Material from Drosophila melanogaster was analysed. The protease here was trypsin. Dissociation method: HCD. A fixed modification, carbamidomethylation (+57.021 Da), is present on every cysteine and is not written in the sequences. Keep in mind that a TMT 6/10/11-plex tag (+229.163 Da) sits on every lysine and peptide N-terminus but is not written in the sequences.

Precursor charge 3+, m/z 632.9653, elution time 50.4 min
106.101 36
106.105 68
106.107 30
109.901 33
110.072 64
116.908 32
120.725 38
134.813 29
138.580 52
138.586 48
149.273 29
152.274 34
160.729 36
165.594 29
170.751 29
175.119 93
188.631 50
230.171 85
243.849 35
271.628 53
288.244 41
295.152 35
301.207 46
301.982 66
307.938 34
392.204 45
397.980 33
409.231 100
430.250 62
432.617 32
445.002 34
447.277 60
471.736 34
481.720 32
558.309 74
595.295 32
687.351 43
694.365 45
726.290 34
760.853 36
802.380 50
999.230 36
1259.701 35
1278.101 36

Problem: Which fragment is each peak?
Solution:
m/z 175.119: y1+ +R
m/z 409.231: y3+ +PH
m/z 595.295: y5+ +GE
m/z 694.365: y6+ +V
m/z 301.207: b1+ +A
m/z 430.250: b2+ +E
m/z 558.309: b3+ +Q
m/z 687.351: b4+ +E
m/z 802.380: b5+ +D
m/z 295.152: y2-NH3+
m/z 392.204: y3-NH3+
m/z 110.072: immonium H
m/z 230.171: cleaved tag

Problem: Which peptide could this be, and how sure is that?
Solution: AEQEDSADQVGEPHR
Confidence: 0.99
Could also be: none in contention